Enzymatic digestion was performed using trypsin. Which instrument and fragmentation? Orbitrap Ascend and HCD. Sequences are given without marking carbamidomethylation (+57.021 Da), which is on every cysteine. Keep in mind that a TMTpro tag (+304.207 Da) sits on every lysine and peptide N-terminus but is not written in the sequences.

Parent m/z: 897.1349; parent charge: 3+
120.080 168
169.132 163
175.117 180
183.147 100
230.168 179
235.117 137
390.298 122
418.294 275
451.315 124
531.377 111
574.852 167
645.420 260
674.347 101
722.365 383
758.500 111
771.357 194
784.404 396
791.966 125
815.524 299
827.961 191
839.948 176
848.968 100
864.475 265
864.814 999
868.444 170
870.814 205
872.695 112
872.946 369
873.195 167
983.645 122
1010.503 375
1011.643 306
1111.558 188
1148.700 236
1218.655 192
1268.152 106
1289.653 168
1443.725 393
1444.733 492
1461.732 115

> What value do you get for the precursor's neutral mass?
M = (m/z − 1.00728) × 3 = 2688.383 Da.

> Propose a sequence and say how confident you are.
IINLGPVHPGPLS[Phospho]PEPQPMGVR 0.99

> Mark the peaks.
[(175.117, "y(1)"), (235.117, "internal HP"), (390.298, "a(1)"), (418.294, "b(1)"), (531.377, "b(2)"), (574.852, "b(8)^2+"), (645.420, "b(3)"), (722.365, "y(14)-H3PO4^2+"), (758.500, "b(4)"), (771.357, "y(14)^2+"), (784.404, "y(7)"), (815.524, "b(5)"), (864.475, "prec-H3PO4^3+"), (983.645, "a(7)"), (1010.503, "y(9)"), (1011.643, "b(7)"), (1148.700, "b(8)"), (1289.653, "y(12)-H3PO4"), (1443.725, "y(14)-H3PO4"), (1444.733, "y(14)-H3PO4 isotope")]

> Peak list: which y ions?
y1, y7, y9 and y14.

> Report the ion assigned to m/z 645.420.
m/z 645.420 is identified as b(3), representing the first 3 residues (IIN), charge 1+.

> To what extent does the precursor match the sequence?
The m/z should be 897.1455 in theory, so the error is -11.8 ppm.

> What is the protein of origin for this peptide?
Type 1 phosphatidylinositol 4,5-bisphosphate 4-phosphatase (PIP4P1, Q86T03, Homo sapiens), residues 150 to 171.